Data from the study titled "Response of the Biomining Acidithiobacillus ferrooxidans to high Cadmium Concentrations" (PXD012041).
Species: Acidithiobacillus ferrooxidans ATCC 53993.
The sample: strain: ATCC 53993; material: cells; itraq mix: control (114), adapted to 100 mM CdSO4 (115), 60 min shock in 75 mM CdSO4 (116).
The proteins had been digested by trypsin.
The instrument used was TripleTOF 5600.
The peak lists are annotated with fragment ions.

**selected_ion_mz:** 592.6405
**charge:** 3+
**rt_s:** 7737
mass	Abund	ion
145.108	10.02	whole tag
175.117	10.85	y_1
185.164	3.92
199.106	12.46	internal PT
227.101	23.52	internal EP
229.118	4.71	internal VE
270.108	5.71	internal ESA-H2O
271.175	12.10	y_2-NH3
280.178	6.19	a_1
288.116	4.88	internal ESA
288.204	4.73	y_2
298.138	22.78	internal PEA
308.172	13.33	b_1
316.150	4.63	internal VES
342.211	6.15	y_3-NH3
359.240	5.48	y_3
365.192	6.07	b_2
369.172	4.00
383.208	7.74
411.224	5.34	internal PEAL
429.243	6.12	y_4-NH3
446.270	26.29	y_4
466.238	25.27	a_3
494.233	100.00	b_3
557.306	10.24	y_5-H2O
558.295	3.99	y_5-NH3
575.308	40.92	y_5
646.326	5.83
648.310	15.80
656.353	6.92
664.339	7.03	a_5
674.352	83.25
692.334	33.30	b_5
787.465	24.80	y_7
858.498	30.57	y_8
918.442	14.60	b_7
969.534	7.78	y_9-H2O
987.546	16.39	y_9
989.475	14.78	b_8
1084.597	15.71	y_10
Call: [iTRAQ4plex]-YGEPTPEALVESALR
Match probability: 99%
Not ruled out: nothing close
Modifications: an iTRAQ 4-plex tag on the N-terminus
Chemical formula: C76[13C]3H126N19[15N]O26
Monoisotopic mass: 1774.9223 Da
Mass error: -12.7 ppm
Matched intensity: 81%
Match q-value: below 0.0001
Organism: Acidithiobacillus ferrooxidans